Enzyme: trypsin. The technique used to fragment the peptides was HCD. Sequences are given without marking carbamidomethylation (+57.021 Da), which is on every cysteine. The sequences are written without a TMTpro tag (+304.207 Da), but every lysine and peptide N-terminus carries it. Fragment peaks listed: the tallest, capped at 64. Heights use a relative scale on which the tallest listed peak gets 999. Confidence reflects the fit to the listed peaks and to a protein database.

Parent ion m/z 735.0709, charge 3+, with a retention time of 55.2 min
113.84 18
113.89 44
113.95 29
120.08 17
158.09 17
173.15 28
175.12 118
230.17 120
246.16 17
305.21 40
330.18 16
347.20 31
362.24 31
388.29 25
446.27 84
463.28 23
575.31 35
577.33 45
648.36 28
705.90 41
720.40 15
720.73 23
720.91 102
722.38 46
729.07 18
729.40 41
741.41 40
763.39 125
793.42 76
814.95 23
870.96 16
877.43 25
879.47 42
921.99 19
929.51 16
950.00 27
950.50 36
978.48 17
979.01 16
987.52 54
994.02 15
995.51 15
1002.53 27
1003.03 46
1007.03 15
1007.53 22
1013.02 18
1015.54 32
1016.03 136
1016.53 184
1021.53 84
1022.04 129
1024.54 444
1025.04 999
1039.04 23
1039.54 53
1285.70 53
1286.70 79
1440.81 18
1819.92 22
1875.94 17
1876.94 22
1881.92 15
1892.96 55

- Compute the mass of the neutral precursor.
  Mass (neutral) 2202.191 Da, computed as (m/z − 1.00728) × 3.

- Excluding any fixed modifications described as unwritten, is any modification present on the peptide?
  No, there is none to report.

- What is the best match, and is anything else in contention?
  GTNADNTKAFEVTAR
How sure: 99%

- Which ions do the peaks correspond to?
  763.39,b5
175.12,y1
720.91,y10++
446.27,y4
793.42,y7
722.38,y6
577.33,b3
879.47,b11++
729.40,parent-NH3+++
705.90,b8++
741.41,b9++
305.21,intact tag
575.31,y5
347.20,y3
362.24,b1
648.36,b4
877.43,b6
814.95,b10++
463.28,b2
729.07,parent-H2O+++
1440.81,y10
158.09,y1-NH3
120.08,F immonium
246.16,y2
978.48,b7
330.18,y3-NH3
870.96,y13++